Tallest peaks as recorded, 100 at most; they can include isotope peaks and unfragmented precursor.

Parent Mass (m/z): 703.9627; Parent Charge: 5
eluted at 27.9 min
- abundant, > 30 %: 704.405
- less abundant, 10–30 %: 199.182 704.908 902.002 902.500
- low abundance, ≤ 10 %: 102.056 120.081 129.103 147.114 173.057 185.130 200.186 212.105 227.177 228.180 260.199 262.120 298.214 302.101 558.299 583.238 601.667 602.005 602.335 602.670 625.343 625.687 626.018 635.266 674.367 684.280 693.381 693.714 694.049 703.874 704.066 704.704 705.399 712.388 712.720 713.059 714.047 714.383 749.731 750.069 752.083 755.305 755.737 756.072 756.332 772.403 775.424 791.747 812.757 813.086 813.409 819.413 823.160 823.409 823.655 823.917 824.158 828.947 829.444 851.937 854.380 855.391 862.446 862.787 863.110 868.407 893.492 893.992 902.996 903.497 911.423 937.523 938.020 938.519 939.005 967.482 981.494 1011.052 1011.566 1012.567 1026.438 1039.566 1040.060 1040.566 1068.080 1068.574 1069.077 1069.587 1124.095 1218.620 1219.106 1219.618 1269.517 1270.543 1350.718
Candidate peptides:
1. ILAADGHMTAVGDEGGFAPNLKSHDEAFKYIIK - 99%
Chemical formula: C158H243N41O48S | Source protein: Enolase (eno, A0A4P6HMR9) | Order taken from the database: A4-A10, G12-E14, P19-K22, S23-I31
Fragment annotation: [(102.056, "imm(E)"), (120.081, "imm(F)"), (129.103, "y1-H2O"), (147.114, "y1"), (173.057, "internal-DG"), (185.130, "internal-LA"), (199.182, "a2"), (200.186, "a2 13C"), (212.105, "internal-PN"), (227.177, "b2"), (228.180, "b2 13C"), (260.199, "y2"), (262.120, "internal-GGF"), (298.214, "b3"), (302.101, "internal-GDE"), (601.667, "y15^3"), (602.005, "y15^3 13C"), (602.335, "y15^3 13C2"), (602.670, "y15^3 13C3"), (625.343, "y16^3"), (674.367, "y17^3"), (693.381, "y18^3"), (693.714, "y18^3 13C"), (694.049, "y18^3 13C2"), (712.388, "y19^3"), (712.720, "y19^3 13C"), (713.059, "y19^3 13C2"), (812.757, "y22^3"), (813.086, "y22^3 13C"), (893.492, "y15-NH3^2"), (893.992, "y15-NH3^2 13C"), (902.002, "y15^2"), (902.500, "y15^2 13C"), (902.996, "y15^2 13C2"), (903.497, "y15^2 13C3"), (937.523, "y16^2"), (938.020, "y16^2 13C"), (938.519, "y16^2 13C2"), (981.494, "b10"), (1011.052, "y17^2"), (1039.566, "y18^2"), (1040.060, "y18^2 13C"), (1040.566, "y18^2 13C2"), (1068.080, "y19^2"), (1068.574, "y19^2 13C"), (1069.077, "y19^2 13C2"), (1069.587, "y19^2 13C3"), (1124.095, "y20-NH3^2"), (1218.620, "y22^2"), (1350.718, "y11")]

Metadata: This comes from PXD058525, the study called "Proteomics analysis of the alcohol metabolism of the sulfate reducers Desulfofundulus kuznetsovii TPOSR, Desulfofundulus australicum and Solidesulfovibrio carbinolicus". The sample: material: cells; genotype: wild type; treatment: electron donor: ethanol; dose: 20 mM; medium: sulfate basal medium with cobalt and vitamin B12; time: mid-exponential phase. The protease used was trypsin. The instrument in this experiment was Orbitrap Exploris 480; ions were fragmented by HCD.